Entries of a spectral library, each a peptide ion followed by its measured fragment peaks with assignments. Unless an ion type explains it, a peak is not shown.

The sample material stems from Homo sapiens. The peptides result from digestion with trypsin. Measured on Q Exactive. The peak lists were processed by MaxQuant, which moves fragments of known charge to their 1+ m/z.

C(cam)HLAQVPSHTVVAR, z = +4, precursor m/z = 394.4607
110.0714 100 H immonium
157.0969 14 PS-CO internal
173.1288 9 TV-CO internal
175.1189 38 y1
183.1125 15 TV-H2O internal
185.0908 7 PS internal
201.1234 12 TV internal
207.0879 8 SH-H2O internal
225.0981 28 SH internal
229.1298 10 y2-NH3
239.1140 9 HT internal
246.1555 15 y2
251.1490 7 HL internal
298.0960 93 b2
305.6408 8 b5²⁺
345.2245 26 y3
411.1805 74 b3
423.1967 7 PSHT internal
444.2925 36 y4
482.2177 62 b4
545.3400 86 y5
582.2789 11 a5
610.2756 44 b5
664.3888 49 y6-H2O
682.3998 78 y6
751.4193 24 y7-H2O
769.4284 52 y7
787.9120 13 precursor²⁺
848.4706 30 y8-H2O
866.4823 75 y8
How sure: firm

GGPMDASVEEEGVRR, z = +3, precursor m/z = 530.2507
158.0923 5 y1-NH3
175.1190 33 y1
212.1026 41 b3
308.6806 5 y5²⁺
316.1497 5 SVE internal
344.1266 6 PMD internal
487.2506 4 y8²⁺
487.3143 4 y4
492.2369 7 y13³⁺
874.4438 4 y7
1060.5413 42 y9
1131.5765 80 y10
1246.6017 100 y11
1377.6407 92 y12
How sure: firm